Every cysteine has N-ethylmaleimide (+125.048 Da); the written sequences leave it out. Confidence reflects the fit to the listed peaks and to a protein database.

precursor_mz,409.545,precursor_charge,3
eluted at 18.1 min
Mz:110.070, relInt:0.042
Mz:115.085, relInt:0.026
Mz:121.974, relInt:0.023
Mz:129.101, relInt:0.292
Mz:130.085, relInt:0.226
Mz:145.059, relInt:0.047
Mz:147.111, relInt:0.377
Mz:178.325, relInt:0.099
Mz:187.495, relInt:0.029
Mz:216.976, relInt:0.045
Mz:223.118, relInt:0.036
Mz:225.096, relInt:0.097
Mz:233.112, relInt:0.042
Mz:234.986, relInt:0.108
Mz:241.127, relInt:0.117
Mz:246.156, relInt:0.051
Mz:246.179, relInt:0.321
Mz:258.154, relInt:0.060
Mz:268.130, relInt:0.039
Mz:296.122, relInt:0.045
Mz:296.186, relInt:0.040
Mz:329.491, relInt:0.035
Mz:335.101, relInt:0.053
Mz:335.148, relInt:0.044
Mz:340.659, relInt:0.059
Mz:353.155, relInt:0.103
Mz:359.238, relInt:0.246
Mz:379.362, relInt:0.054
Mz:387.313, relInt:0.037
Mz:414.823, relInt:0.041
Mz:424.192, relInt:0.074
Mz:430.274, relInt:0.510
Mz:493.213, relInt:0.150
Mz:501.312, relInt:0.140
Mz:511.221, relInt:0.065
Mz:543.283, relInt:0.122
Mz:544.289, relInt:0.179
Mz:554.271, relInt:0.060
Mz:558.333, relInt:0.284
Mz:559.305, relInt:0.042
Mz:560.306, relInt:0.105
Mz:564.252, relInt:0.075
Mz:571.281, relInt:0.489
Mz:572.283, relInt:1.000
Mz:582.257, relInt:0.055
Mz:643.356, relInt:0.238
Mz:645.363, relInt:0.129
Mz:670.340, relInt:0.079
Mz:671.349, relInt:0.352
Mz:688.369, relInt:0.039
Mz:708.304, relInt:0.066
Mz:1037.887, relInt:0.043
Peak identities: y2 +RA 246.16; y3 +L 359.24; y4 +A 430.27; y5 +A 501.31; y6 +G 558.33; y7 +S 645.36; b2 +SH 225.10; b3 +Q 353.16; b4 +A 424.19; b5 +S 511.22; b6 +A 582.26; b7++ +S 335.15; b5-H2O 493.21; b6-H2O 564.25; b8-H2O 708.30; imm(H) 110.07
Proposed sequence: SHQASASGAALRA
Probability correct: 99%
Lower-ranked matches: -
PTMs: none; Molecular formula: C49H83N19O18; Calculated monoisotopic mass: 1225.6163 Da; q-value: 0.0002; Cleavage: one end was not made by the enzyme

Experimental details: The study covers Yarrowia lipolytica and Rhodotorula toruloides. Experimental condition: strain: IFO0880; material: cells; method: label-free data-dependent acquisition, Orbitrap Fusion Lumos. Proteins were digested with trypsin. Fragmentation | HCD.